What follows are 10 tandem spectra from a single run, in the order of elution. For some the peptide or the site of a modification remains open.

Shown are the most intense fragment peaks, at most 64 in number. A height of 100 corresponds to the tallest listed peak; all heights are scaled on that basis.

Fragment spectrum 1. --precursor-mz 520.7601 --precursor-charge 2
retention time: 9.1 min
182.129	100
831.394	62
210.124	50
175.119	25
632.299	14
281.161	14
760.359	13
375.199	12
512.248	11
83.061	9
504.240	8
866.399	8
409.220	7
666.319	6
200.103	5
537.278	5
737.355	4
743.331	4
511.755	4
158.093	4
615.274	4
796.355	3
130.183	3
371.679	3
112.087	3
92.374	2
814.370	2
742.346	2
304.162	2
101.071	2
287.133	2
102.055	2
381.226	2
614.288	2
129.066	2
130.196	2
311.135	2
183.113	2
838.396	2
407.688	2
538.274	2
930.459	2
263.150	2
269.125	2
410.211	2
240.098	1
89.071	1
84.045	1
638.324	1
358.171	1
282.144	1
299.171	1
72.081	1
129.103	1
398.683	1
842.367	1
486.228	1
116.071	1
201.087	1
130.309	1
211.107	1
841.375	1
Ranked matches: no confident match

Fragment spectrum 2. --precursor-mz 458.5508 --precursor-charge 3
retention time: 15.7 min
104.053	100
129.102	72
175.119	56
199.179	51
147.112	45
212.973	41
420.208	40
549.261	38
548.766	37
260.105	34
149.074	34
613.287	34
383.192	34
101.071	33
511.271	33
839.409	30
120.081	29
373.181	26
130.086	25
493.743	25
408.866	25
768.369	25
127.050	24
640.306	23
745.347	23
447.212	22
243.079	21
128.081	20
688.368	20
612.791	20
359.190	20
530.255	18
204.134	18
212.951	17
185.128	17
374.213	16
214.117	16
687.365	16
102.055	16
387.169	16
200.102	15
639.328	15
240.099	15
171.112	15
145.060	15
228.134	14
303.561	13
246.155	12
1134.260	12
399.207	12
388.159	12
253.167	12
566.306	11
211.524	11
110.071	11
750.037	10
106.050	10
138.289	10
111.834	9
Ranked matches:
1. MQQFAQ[+0.9840]QHQAR (medium, 75%)
2. MQQFAQQ[+0.9840]HQAR (very low, 25%)
Annotation for the leading candidate:
104.053	100 (imm(M))
129.102	72 (?)
175.119	56 (y_1)
199.179	51 (?)
147.112	45 (?)
212.973	41 (?)
420.208	40 (y_7++)
549.261	38 (y_9-NH3++)
548.766	37 (?)
260.105	34 (b_2)
149.074	34 (?)
613.287	34 (y_10-NH3++)
383.192	34 (?)
101.071	33 (imm(Q))
511.271	33 (y_4)
839.409	30 (y_7)
120.081	29 (imm(F))
373.181	26 (?)
130.086	25 (?)
493.743	25 (y_8++)
408.866	25 (?)
768.369	25 (y_6)
127.050	24 (?)
640.306	23 (?)
745.347	23 (?)
447.212	22 (?)
243.079	21 (b_2-NH3)
128.081	20 (?)
688.368	20 (?)
612.791	20 (?)
359.190	20 (?)
530.255	18 (?)
204.134	18 (?)
212.951	17 (?)
185.128	17 (?)
374.213	16 (y_3)
214.117	16 (?)
687.365	16 (?)
102.055	16 (?)
387.169	16 (?)
200.102	15 (?)
639.328	15 (y_5)
240.099	15 (?)
171.112	15 (?)
145.060	15 (?)
228.134	14 (?)
303.561	13 (?)
246.155	12 (y_2)
1134.260	12 (?)
399.207	12 (?)
388.159	12 (b_3)
253.167	12 (?)
566.306	11 (?)
211.524	11 (?)
110.071	11 (imm(H))
750.037	10 (?)
106.050	10 (?)
138.289	10 (?)
111.834	9 (?)

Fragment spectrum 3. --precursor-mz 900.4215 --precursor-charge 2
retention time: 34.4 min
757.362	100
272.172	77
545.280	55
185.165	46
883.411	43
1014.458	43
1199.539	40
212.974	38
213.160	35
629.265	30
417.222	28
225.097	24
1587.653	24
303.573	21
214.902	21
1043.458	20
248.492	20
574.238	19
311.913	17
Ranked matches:
1. LVAGEMGQNE[+14.0157]PDQGGQR (low, 40%)
Annotation:
757.362	100 (y_7)
272.172	77 (?)
545.280	55 (y_5)
185.165	46 (a_2)
883.411	43 (b_9-NH3)
1014.458	43 (y_9)
1199.539	40 (y_11)
212.974	38 (?)
213.160	35 (b_2)
629.265	30 (?)
417.222	28 (y_4)
225.097	24 (?)
1587.653	24 (?)
303.573	21 (?)
214.902	21 (?)
1043.458	20 (?)
248.492	20 (?)
574.238	19 (?)
311.913	17 (?)

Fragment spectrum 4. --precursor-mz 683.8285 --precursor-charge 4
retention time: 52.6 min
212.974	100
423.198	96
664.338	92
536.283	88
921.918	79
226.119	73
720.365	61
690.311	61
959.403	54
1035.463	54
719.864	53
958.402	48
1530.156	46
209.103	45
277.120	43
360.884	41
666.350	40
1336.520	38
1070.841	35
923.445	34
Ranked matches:
1. HAVDLQPQSSDDPVALHEAPC[+71.0371]GAFR with an M+1 precursor (fairly high, 90%)
Annotation:
212.974	100 (?)
423.198	96 (b_4)
664.338	92 (b_6)
536.283	88 (b_5)
921.918	79 (y_17++)
226.119	73 (?)
720.365	61 (y_13++ isotope)
690.311	61 (?)
959.403	54 (?)
1035.463	54 (?)
719.864	53 (y_13++)
958.402	48 (?)
1530.156	46 (?)
209.103	45 (b_2)
277.120	43 (?)
360.884	41 (?)
666.350	40 (?)
1336.520	38 (?)
1070.841	35 (?)
923.445	34 (?)

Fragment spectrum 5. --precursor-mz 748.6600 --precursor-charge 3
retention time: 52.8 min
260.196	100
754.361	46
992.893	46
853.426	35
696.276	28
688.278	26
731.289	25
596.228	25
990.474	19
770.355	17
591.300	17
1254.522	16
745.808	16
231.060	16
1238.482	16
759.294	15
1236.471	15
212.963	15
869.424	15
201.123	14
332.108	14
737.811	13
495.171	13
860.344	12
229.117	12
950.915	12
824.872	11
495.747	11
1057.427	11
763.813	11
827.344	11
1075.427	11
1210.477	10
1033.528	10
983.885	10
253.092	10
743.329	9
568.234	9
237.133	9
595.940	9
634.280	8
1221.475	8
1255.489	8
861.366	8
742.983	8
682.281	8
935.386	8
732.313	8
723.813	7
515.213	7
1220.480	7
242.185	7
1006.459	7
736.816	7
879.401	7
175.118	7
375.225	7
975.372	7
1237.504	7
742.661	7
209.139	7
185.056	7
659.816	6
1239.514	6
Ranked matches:
1. DDLDHYTNTYH[+15.9949]VYSEDLK (low, 50%)
Annotation:
260.196	100 (y_2)
754.361	46 (y_6)
992.893	46 (b_16++)
853.426	35 (y_7)
696.276	28 (b_11++)
688.278	26 (?)
731.289	25 (?)
596.228	25 (b_5)
990.474	19 (?)
770.355	17 (?)
591.300	17 (y_5)
1254.522	16 (?)
745.808	16 (b_12++)
231.060	16 (b_2)
1238.482	16 (b_10)
759.294	15 (b_6)
1236.471	15 (?)
212.963	15 (?)
869.424	15 (?)
201.123	14 (internal-DL-CO)
332.108	14 (internal-SED)
737.811	13 (?)
495.171	13 (internal-YSED)
860.344	12 (b_7)
229.117	12 (internal-DL)
950.915	12 (y_15++)
824.872	11 (y_13++)
495.747	11 (?)
1057.427	11 (b_9-H2O)
763.813	11 (?)
827.344	11 (b_13++)
1075.427	11 (b_9)
1210.477	10 (?)
1033.528	10 (?)
983.885	10 (b_16-H2O++)
253.092	10 (internal-DH)
743.329	9 (?)
568.234	9 (a_5)
237.133	9 (?)
595.940	9 (?)
634.280	8 (y_15+++)
1221.475	8 (b_10-NH3)
1255.489	8 (?)
861.366	8 (?)
742.983	8 (prec-NH3+++)
682.281	8 (?)
935.386	8 (b_15++)
732.313	8 (?)
723.813	7 (?)
515.213	7 (?)
1220.480	7 (b_10-H2O)
242.185	7 (y_2-H2O)
1006.459	7 (?)
736.816	7 (b_12-H2O++)
879.401	7 (?)
175.118	7 (?)
375.225	7 (y_3)
975.372	7 (?)
1237.504	7 (?)
742.661	7 (prec-H2O+++)
209.139	7 (?)
185.056	7 (?)
659.816	6 (?)
1239.514	6 (?)

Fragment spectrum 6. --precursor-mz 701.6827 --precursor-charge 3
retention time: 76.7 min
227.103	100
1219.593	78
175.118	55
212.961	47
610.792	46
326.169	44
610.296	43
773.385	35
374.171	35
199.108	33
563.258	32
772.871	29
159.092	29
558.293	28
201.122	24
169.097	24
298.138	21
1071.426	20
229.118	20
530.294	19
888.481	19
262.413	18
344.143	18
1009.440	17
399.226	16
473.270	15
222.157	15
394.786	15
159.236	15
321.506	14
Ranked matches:
1. APEFLPEVPLGQFHDSYR with an M+1 precursor (fairly high, 90%)
Annotation:
227.103	100 (?)
1219.593	78 (y_10)
175.118	55 (y_1)
212.961	47 (?)
610.792	46 (?)
326.169	44 (internal-PEV)
610.296	43 (y_10++)
773.385	35 (b_14-NH3++)
374.171	35 (internal-PEF)
199.108	33 (?)
563.258	32 (?)
772.871	29 (y_13++)
159.092	29 (?)
558.293	28 (b_5)
201.122	24 (?)
169.097	24 (b_2)
298.138	21 (b_3)
1071.426	20 (?)
229.118	20 (?)
530.294	19 (a_5)
888.481	19 (?)
262.413	18 (?)
344.143	18 (?)
1009.440	17 (y_8)
399.226	16 (?)
473.270	15 (?)
222.157	15 (?)
394.786	15 (?)
159.236	15 (?)
321.506	14 (?)

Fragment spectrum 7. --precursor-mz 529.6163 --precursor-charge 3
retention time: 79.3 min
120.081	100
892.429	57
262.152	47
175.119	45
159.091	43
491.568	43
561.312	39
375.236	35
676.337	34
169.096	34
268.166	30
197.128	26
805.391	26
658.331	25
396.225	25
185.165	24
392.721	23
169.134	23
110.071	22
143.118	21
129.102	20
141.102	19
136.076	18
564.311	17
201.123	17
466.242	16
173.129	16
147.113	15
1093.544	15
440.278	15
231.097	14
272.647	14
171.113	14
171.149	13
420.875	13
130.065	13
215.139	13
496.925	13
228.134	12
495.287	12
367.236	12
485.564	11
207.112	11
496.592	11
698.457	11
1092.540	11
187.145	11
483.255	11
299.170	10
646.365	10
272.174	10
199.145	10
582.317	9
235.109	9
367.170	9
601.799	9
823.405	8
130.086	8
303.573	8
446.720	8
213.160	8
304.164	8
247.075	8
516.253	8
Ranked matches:
1. VPAVQSLS[-18.0106]FDWISR (low, 60%)
2. VPAVQSLSFD[-18.0106]WISR (very low, 30%)
Annotation for the leading candidate:
120.081	100 (imm(F))
892.429	57 (y_7)
262.152	47 (y_2)
175.119	45 (y_1)
159.091	43 (imm(W))
491.568	43 (?)
561.312	39 (y_4)
375.236	35 (y_3)
676.337	34 (y_5)
169.096	34 (internal-PA)
268.166	30 (b_3)
197.128	26 (b_2)
805.391	26 (y_6-H2O)
658.331	25 (y_5-H2O)
396.225	25 (internal-PAVQ)
185.165	24 (?)
392.721	23 (?)
169.134	23 (a_2)
110.071	22 (?)
143.118	21 (internal-AV-CO)
129.102	20 (?)
141.102	19 (internal-PA-CO)
136.076	18 (?)
564.311	17 (b_6-H2O)
201.123	17 (internal-SL)
466.242	16 (?)
173.129	16 (internal-SL-CO)
147.113	15 (?)
1093.544	15 (?)
440.278	15 (?)
231.097	14 (?)
272.647	14 (y_4-NH3++)
171.113	14 (internal-AV)
171.149	13 (?)
420.875	13 (?)
130.065	13 (?)
215.139	13 (?)
496.925	13 (y_13+++ isotope)
228.134	12 (internal-VQ)
495.287	12 (b_5)
367.236	12 (b_4)
485.564	11 (?)
207.112	11 (?)
496.592	11 (y_13+++)
698.457	11 (?)
1092.540	11 (y_9)
187.145	11 (?)
483.255	11 (internal-PAVQS)
299.170	10 (internal-AVQ)
646.365	10 (?)
272.174	10 (?)
199.145	10 (?)
582.317	9 (b_6)
235.109	9 (?)
367.170	9 (?)
601.799	9 (y_10-H2O++)
823.405	8 (y_6)
130.086	8 (?)
303.573	8 (?)
446.720	8 (y_7++)
213.160	8 (?)
304.164	8 (?)
247.075	8 (?)
516.253	8 (?)

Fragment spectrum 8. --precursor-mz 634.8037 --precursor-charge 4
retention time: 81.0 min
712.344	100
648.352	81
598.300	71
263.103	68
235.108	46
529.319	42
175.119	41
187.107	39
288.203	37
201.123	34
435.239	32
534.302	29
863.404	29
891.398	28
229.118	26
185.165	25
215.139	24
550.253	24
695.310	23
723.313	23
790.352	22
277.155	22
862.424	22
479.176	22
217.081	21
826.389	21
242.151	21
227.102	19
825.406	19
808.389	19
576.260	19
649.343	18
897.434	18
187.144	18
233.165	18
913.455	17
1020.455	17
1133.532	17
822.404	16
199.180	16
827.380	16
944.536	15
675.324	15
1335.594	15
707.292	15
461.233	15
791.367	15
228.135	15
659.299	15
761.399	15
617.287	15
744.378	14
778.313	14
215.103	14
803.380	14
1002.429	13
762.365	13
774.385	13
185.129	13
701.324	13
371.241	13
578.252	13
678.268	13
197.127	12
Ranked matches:
1. FDTDVELTYFHN[+0.9840]GGILNYM[+15.9949]IR with an M+1 precursor (medium, 80%)
2. FDTDVELTYFHNGGILNYM[+15.9949]IR with an M+2 precursor (very low, 10%)
Annotation for the leading candidate:
712.344	100 (y_5)
648.352	81 (?)
598.300	71 (y_4)
263.103	68 (b_2)
235.108	46 (a_2)
529.319	42 (?)
175.119	41 (y_1)
187.107	39 (?)
288.203	37 (y_2)
201.123	34 (?)
435.239	32 (y_3)
534.302	29 (y_4-CH4SO)
863.404	29 (?)
891.398	28 (?)
229.118	26 (?)
185.165	25 (?)
215.139	24 (?)
550.253	24 (?)
695.310	23 (?)
723.313	23 (?)
790.352	22 (?)
277.155	22 (?)
862.424	22 (?)
479.176	22 (b_4)
217.081	21 (?)
826.389	21 (?)
242.151	21 (?)
227.102	19 (?)
825.406	19 (?)
808.389	19 (?)
576.260	19 (?)
649.343	18 (?)
897.434	18 (?)
187.144	18 (?)
233.165	18 (?)
913.455	17 (?)
1020.455	17 (?)
1133.532	17 (?)
822.404	16 (?)
199.180	16 (?)
827.380	16 (?)
944.536	15 (?)
675.324	15 (?)
1335.594	15 (?)
707.292	15 (b_6)
461.233	15 (?)
791.367	15 (?)
228.135	15 (internal-GGI)
659.299	15 (?)
761.399	15 (?)
617.287	15 (?)
744.378	14 (?)
778.313	14 (?)
215.103	14 (?)
803.380	14 (?)
1002.429	13 (?)
762.365	13 (?)
774.385	13 (?)
185.129	13 (?)
701.324	13 (?)
371.241	13 (y_3-CH4SO)
578.252	13 (?)
678.268	13 (?)
197.127	12 (?)

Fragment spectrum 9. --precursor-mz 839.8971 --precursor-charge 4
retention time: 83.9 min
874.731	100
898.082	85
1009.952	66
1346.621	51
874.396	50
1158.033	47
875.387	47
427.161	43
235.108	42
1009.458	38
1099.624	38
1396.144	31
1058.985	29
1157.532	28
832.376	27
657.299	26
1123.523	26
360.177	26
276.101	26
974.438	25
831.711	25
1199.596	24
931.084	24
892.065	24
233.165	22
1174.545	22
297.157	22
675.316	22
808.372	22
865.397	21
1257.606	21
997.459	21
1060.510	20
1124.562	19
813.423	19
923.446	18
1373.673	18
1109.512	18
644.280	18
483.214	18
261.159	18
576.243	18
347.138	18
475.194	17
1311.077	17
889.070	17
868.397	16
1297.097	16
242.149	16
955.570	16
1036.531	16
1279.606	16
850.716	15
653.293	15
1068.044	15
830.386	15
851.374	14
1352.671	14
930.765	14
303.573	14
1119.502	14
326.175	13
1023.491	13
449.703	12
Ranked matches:
1. AQM[+15.9949]QTVPNAGHWVHSDRPQDFMAAVQSFLA with an M+1 precursor (medium, 80%)
2. AQM[+15.9949]QTVPNAGHWVHSDRPQDFMAAVQ[+0.9840]SFLA (very low, 5%)
Annotation for the leading candidate:
874.731	100 (b_23+++ isotope)
898.082	85 (b_24+++)
1009.952	66 (?)
1346.621	51 (b_24++)
874.396	50 (b_23+++)
1158.033	47 (?)
875.387	47 (?)
427.161	43 (?)
235.108	42 (?)
1009.458	38 (?)
1099.624	38 (?)
1396.144	31 (b_25++)
1058.985	29 (?)
1157.532	28 (?)
832.376	27 (?)
657.299	26 (b_6-H2O)
1123.523	26 (?)
360.177	26 (?)
276.101	26 (?)
974.438	25 (?)
831.711	25 (?)
1199.596	24 (y_11)
931.084	24 (b_25+++)
892.065	24 (?)
233.165	22 (?)
1174.545	22 (?)
297.157	22 (?)
675.316	22 (b_6)
808.372	22 (?)
865.397	21 (?)
1257.606	21 (?)
997.459	21 (b_10-NH3)
1060.510	20 (?)
1124.562	19 (?)
813.423	19 (?)
923.446	18 (?)
1373.673	18 (?)
1109.512	18 (?)
644.280	18 (?)
483.214	18 (?)
261.159	18 (?)
576.243	18 (b_5)
347.138	18 (b_3)
475.194	17 (b_4)
1311.077	17 (b_23++)
889.070	17 (?)
868.397	16 (b_8-H2O)
1297.097	16 (?)
242.149	16 (internal-AAV)
955.570	16 (?)
1036.531	16 (?)
1279.606	16 (?)
850.716	15 (b_22+++)
653.293	15 (?)
1068.044	15 (?)
830.386	15 (?)
851.374	14 (?)
1352.671	14 (?)
930.765	14 (?)
303.573	14 (?)
1119.502	14 (?)
326.175	13 (?)
1023.491	13 (?)
449.703	12 (?)

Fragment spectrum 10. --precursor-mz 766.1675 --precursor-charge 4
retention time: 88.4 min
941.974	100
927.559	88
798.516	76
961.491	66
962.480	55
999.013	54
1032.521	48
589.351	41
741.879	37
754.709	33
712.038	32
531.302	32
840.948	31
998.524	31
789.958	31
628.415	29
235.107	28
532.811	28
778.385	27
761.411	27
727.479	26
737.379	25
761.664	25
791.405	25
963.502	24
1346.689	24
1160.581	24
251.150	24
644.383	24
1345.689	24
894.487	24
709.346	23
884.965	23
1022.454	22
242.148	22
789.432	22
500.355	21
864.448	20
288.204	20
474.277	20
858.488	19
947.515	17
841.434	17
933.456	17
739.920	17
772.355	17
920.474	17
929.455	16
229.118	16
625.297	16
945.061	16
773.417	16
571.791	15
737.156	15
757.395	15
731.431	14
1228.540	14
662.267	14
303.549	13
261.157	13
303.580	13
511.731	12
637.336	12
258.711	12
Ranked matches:
1. DFGFRPELLQAAHVVSDLHEAVQLVLR with an M+2 precursor (high, 99%)
Annotation:
941.974	100 (b_17++)
927.559	88 (y_8)
798.516	76 (y_7)
961.491	66 (?)
962.480	55 (b_8)
999.013	54 (?)
1032.521	48 (?)
589.351	41 (y_10++)
741.879	37 (b_13++)
754.709	33 (b_20+++)
712.038	32 (?)
531.302	32 (?)
840.948	31 (b_15++)
998.524	31 (b_18++)
789.958	31 (?)
628.415	29 (y_5)
235.107	28 (a_2)
532.811	28 (y_9++)
778.385	27 (b_21+++)
761.411	27 (prec-NH3++++)
727.479	26 (y_6)
737.379	25 (?)
761.664	25 (prec-NH3++++ isotope)
791.405	25 (b_14++)
963.502	24 (?)
1346.689	24 (b_12 isotope)
1160.581	24 (?)
251.150	24 (internal-LH)
644.383	24 (?)
1345.689	24 (b_12)
894.487	24 (?)
709.346	23 (?)
884.965	23 (?)
1022.454	22 (?)
242.148	22 (internal-LQ)
789.432	22 (?)
500.355	21 (y_4)
864.448	20 (?)
288.204	20 (y_2)
474.277	20 (?)
858.488	19 (?)
947.515	17 (?)
841.434	17 (?)
933.456	17 (b_17-NH3++)
739.920	17 (y_13++)
772.355	17 (?)
920.474	17 (?)
929.455	16 (?)
229.118	16 (internal-DL)
625.297	16 (?)
945.061	16 (?)
773.417	16 (?)
571.791	15 (?)
737.156	15 (?)
757.395	15 (?)
731.431	14 (?)
1228.540	14 (?)
662.267	14 (?)
303.549	13 (?)
261.157	13 (?)
303.580	13 (?)
511.731	12 (?)
637.336	12 (?)
258.711	12 (?)

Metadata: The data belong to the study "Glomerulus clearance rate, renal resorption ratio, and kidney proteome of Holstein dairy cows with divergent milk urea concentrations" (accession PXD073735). The sample derives from Bos taurus. Sample details: strain: German Holstein; material: kidney cortex and medulla; medium: total mixed ration, 15% crude protein. Digestion enzyme: trypsin. Mass spectrometer: Q Exactive HF.